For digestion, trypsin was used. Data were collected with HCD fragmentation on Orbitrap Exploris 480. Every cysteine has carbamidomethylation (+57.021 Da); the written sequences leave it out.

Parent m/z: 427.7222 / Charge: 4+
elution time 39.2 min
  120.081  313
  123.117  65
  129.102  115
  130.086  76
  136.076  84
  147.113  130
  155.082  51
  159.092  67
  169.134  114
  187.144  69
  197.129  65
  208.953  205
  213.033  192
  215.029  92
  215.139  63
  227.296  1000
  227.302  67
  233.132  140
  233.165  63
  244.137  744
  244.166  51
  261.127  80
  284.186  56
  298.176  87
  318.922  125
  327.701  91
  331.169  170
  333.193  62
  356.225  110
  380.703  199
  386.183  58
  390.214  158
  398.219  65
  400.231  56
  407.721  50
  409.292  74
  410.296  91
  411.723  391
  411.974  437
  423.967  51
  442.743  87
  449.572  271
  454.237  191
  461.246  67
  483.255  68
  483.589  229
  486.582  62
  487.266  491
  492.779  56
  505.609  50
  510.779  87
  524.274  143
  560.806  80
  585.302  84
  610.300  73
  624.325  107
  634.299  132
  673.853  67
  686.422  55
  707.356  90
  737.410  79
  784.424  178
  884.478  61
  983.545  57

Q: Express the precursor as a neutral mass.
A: Result 1706.860 Da; calc: (m/z − 1.00728) × 4.

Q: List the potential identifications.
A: M(ox)LTPEHVFIHPGWK
Posterior probability: 99%

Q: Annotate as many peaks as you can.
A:
120.081 → immonium F
129.102 → y1-H2O+
130.086 → y1-NH3+
147.113 → y1+
159.092 → immonium W
197.129 → b2-CH4SO+
233.132 → a2+
244.137 → y4++
261.127 → b2+
298.176 → b3-CH4SO+
333.193 → y2+
390.214 → y3+
398.219 → int FIH
411.723 → precursor-CH4SO++++
411.974 → precursor-CH4SO++++ M+1
442.743 → y7++
449.572 → y11+++
483.255 → y12+++
487.266 → y4+
524.274 → b5-CH4SO+
560.806 → y9++
610.300 → int PEHVF
624.325 → y5+
673.853 → y11++
737.410 → y6+
884.478 → y7+
983.545 → y8+

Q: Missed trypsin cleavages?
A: Count: 0.